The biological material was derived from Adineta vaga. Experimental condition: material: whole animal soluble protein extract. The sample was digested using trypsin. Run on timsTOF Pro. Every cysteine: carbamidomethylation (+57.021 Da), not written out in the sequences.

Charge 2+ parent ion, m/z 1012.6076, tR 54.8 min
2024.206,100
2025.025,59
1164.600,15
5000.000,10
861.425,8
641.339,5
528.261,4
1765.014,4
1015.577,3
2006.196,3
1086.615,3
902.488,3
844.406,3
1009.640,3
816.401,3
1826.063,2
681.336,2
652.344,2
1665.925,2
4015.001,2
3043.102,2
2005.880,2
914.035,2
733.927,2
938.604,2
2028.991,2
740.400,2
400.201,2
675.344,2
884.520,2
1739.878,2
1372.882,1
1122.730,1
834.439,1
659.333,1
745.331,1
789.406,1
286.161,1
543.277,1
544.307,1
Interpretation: VVSQHTHLLAPIAVQAVLK
Probability correct: 0.90
Calculated monoisotopic mass: 2023.1942 Da
Precursor mass error: +3.2 ppm
Explained intensity: 49%
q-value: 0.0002
Fragment assignments: y9 = 938.604; y10 = 1009.640; y11 = 1122.730; y13 = 1372.882; y17 = 1826.063; b6 = 652.344; b7 = 789.406; b8 = 902.488; b9 = 1015.577; b10 = 1086.615; b14 2+ = 733.927; b16 = 1665.925; b17 = 1765.014; precursor = 2024.206